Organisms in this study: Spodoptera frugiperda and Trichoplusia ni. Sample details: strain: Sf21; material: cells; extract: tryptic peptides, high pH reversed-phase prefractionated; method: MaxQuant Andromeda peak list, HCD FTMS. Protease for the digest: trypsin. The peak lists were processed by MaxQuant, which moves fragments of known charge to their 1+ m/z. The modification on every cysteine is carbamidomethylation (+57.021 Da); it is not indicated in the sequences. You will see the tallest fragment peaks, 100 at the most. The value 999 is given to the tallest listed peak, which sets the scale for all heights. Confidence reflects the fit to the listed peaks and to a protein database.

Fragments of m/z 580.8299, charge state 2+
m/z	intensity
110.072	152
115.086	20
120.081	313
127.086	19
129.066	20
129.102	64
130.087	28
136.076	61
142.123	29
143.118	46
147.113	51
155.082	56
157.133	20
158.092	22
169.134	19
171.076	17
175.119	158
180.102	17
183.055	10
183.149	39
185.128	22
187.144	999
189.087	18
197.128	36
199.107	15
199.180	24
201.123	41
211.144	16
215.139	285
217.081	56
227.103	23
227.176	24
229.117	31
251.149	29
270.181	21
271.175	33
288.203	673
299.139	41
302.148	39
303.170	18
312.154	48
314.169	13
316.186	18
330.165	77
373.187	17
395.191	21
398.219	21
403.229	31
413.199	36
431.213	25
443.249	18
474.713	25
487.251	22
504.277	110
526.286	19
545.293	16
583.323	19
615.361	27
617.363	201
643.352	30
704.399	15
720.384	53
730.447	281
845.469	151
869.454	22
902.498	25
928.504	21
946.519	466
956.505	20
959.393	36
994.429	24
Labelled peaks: y1-NH3 158.092, y1 175.119, a2 187.144, internal TD-CO 189.087, b2-H2O 197.128, internal LL-CO 199.180, internal DL-CO 201.123, b2 215.139, internal TD 217.081, internal LL 227.176, internal DL 229.117, y2-NH3 271.175, y2 288.203, internal LTD-H2O 312.154, b3 316.186, internal LTD 330.165, y3 403.229, b4-H2O 413.199, b4 431.213, internal LTDL 443.249, y4-NH3 487.251, y4 504.277, b5-H2O 526.286, y5 617.363, y6 730.447, y7 845.469, y8-H2O 928.504, y8 946.519
Match: TLTDLLTDLR
Assignment confidence: 99%
Error: +0.3 ppm
Backbone bonds with an ion: 8 of 9
Order taken from the database: T1-L2